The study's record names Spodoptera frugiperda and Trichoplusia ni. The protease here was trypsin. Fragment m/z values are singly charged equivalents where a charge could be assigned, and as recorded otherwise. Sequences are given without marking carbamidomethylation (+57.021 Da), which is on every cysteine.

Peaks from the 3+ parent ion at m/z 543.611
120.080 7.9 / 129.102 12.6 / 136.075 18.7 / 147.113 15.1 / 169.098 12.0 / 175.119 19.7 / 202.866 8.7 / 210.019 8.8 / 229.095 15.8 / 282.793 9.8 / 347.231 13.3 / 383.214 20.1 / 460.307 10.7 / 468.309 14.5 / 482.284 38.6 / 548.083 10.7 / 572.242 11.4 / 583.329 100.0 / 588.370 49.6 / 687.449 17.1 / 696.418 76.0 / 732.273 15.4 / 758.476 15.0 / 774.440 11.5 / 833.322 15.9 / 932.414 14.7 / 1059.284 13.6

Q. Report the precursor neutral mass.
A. It comes to 1627.811 Da, via (m/z − 1.00728) × 3.

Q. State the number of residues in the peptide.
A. Residues: 15.

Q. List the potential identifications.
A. NNEPTNSNAVQISIK
P(correct): 0.99

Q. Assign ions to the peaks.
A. y5 (588.370), y6 (687.449), b2 (229.095), y1 (147.113), y7 (758.476), y3 (347.231), y1-H2O (129.102), y4 (460.307)

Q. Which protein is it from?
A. Immunoglobulin-binding protein 1 (LOC113496598, A0A7E5VU46, Trichoplusia ni), residues 33 to 47.

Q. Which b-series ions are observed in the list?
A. b2.

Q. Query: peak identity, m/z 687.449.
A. At m/z 687.449: y6, corresponding to the last 6 residues (VQISIK), charge 1+.